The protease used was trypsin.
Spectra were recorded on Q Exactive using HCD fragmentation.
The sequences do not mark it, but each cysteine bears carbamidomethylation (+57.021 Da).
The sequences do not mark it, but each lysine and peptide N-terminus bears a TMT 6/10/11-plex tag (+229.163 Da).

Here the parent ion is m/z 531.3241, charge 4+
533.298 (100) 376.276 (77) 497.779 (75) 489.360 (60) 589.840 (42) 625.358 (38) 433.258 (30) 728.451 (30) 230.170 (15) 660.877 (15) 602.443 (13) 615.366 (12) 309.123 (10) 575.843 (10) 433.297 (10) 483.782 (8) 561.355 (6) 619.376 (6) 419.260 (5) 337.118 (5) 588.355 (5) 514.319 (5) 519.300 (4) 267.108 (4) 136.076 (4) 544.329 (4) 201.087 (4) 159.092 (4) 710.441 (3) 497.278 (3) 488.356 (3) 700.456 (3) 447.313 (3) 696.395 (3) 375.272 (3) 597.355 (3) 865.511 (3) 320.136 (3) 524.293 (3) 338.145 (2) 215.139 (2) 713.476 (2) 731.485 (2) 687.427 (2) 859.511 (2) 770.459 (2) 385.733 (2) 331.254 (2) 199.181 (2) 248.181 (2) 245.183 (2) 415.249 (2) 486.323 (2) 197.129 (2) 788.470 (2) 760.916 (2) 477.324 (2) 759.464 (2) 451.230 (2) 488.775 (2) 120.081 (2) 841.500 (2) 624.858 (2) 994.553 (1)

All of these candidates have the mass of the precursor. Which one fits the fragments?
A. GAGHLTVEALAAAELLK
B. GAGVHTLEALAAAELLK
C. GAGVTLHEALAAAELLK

Candidate C. b and y ion matches: 16 for A, 17 for B and 19 for C.

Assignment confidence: strong, 90%
Annotation: 197.13 = internal TL-H2O | 201.09 = internal EA | 215.14 = internal TL | 230.17 = tag ion | 245.18 = y2++ | 267.11 = internal HE | 320.14 = internal HEA-H2O | 338.15 = internal HEA | 376.28 = y1+ | 415.25 = b3+ | 433.26 = b7++ | 451.23 = internal LHEA | 486.32 = a4+ | 488.78 = b8-H2O++ | 489.36 = y2+ | 497.78 = b8++ | 514.32 = b4+ | 524.29 = b9-H2O++ | 533.30 = b9++ | 589.84 = b10++ | 597.36 = b5-H2O+ | 602.44 = y3+ | 615.37 = b5+ | 625.36 = b11++ | 660.88 = b12++ | 696.40 = b13++ | 700.46 = a6+ | 710.44 = b6-H2O+ | 713.48 = y4-H2O+ | 728.45 = b6+ | 731.49 = y4+ | 760.92 = b14++ | 865.51 = b7+ | 994.55 = b8+